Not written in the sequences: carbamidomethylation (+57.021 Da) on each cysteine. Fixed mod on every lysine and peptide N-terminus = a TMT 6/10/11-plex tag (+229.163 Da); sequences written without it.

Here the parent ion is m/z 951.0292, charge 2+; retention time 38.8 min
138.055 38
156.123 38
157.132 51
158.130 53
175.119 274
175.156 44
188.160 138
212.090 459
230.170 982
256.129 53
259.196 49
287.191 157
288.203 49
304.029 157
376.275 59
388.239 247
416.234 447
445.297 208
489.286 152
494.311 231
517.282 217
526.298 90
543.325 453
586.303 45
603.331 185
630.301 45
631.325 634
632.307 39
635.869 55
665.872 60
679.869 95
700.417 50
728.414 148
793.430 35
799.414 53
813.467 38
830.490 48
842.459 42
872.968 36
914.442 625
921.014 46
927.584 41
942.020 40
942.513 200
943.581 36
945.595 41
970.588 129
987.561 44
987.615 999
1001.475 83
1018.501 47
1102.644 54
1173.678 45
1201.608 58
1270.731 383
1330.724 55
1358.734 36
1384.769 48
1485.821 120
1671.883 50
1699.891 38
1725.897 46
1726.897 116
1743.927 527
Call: GETNPADSKPGTIR, probability 0.99
Modifications: only the fixed ones | Formula: C75[13C]8H139N21[15N]2O27 | Calculated monoisotopic mass: 1900.0420 Da | Precursor error: +1.0 ppm | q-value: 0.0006
Peak labels:
mz,ion
175.119,y1+
230.170,tag ion
256.129,internal PGT
259.196,a1+
287.191,b1+
288.203,y2+
388.239,a2+
416.234,b2+
445.297,internal SK
489.286,a3+
494.311,y7++
517.282,b3+
526.298,y5-NH3+
543.325,y5+
603.331,a4+
631.325,b4+
635.869,y10++
679.869,b9++
728.414,internal PADSK
799.414,b6+
914.442,b7+
942.020,prec-H2O++
942.513,prec-NH3++
970.588,y7-NH3+
987.615,y7+
1001.475,b8+
1102.644,y8+
1173.678,y9+
1270.731,y10+
1358.734,b9+
1384.769,y11+
1485.821,y12+

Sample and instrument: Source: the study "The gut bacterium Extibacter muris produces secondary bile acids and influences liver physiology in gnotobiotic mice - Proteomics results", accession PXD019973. The sample was sourced from Mus musculus. Sample details: material: liver. Proteolysis was carried out with trypsin. Instrument: Q Exactive HF.